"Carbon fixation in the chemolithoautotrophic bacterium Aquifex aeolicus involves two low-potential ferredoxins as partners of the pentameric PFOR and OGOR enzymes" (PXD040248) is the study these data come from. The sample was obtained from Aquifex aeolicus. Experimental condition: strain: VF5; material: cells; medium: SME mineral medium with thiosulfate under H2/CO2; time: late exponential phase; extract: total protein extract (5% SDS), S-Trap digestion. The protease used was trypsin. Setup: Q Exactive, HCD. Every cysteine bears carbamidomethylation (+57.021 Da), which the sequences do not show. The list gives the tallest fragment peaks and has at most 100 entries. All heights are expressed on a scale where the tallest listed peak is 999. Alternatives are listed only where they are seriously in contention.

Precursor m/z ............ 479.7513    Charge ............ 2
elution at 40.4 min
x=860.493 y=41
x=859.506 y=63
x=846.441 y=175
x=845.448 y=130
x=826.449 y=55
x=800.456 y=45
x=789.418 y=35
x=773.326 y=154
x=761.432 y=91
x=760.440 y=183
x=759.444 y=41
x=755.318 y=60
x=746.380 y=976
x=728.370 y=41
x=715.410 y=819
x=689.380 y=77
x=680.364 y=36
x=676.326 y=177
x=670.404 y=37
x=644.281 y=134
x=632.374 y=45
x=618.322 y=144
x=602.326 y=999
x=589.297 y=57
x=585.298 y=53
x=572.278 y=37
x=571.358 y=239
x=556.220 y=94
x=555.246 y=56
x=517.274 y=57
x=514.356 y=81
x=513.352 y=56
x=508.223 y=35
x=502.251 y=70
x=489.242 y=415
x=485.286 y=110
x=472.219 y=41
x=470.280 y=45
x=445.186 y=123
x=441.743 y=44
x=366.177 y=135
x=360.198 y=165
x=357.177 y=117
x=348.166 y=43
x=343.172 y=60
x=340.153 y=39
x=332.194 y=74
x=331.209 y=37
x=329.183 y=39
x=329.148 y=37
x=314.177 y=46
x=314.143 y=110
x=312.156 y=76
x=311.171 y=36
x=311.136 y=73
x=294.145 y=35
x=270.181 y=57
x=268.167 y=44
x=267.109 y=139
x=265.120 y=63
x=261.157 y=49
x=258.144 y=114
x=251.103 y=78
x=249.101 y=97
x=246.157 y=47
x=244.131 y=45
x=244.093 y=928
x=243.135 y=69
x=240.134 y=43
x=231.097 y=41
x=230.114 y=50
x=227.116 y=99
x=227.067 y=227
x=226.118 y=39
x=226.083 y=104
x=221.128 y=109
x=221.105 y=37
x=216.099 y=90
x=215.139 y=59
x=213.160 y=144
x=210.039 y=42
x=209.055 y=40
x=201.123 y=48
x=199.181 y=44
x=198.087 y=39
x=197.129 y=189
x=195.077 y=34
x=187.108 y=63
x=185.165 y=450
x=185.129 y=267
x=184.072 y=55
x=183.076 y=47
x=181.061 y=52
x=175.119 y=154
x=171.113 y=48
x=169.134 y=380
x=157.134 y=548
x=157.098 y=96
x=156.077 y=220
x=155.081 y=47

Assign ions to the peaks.
175.119 [y1], 216.099 [a2], 226.083 [b2-H2O], 227.067 [b2-NH3], 244.093 [b2], 246.157 [y2], 329.183 [a3], 340.153 [b3-NH3], 343.172 [y3-NH3], 357.177 [b3], 360.198 [y3], 472.219 [y4-NH3], 489.242 [y4], 585.298 [y5-NH3], 602.326 [y5], 715.410 [y6], 826.449 [y7-NH3]

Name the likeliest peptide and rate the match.
DQIIENAR 0.99

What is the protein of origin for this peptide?
ATP synthase subunit b (atpF, O67525), residues 77 to 84.

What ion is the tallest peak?
m/z 602.326, ion y5, the last 5 residues (IENAR), charge 1+.

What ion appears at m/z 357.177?
m/z 357.177: b3, the first 3 residues (DQI), charge 1+.

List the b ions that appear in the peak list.
b2 and b3.